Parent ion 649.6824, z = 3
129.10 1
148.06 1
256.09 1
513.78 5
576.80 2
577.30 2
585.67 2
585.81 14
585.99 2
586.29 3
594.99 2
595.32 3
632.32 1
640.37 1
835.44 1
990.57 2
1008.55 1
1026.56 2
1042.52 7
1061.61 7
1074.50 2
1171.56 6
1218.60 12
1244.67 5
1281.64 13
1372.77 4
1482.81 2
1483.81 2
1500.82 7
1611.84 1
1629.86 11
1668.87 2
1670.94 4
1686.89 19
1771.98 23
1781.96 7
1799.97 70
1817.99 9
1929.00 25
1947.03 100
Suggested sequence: EERFRVAIKDKQEGIE
Certainty: 90%
Formula: C84H139N25O28 | Monoisotopic mass: 1946.0221 Da | Precursor mass error: +1.7 ppm | Share of listed intensity explained: 69% | Organism: Homo sapiens | Observed mass: 1946.025 Da | Order not shown by the fragments: E2-D10
Fragment ions:
148.06,y(1)+
1817.99,y(15)+
1244.67,b(10)+
1372.77,b(11)+
1500.82,b(12)+
1629.86,b(13)+
1686.89,b(14)+
1799.97,b(15)+
1670.94,y(14)-H2O+
1482.81,b(12)-H2O+
1483.81,b(12)-NH3+
1611.84,b(13)-H2O+
1668.87,b(14)-H2O+
835.44,b(14)-NH3++
1781.96,b(15)-H2O+
1771.98,a(15)+
1947.03,prec+

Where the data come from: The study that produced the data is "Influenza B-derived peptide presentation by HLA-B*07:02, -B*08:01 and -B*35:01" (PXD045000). Species: Homo sapiens. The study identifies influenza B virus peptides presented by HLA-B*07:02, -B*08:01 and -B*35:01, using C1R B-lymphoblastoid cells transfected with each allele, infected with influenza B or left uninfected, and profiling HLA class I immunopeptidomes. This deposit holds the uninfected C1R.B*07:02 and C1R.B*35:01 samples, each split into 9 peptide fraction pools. The sample: strain: C1R.B*07:02; material: B-lymphoblastoid cells; genotype: transfected with HLA-B*07:02; treatment: uninfected; extract: HLA class I peptides immunopurified with W6/32 antibody; fraction: pool 4. Digestion enzyme: none used. Source instrument: Q Exactive.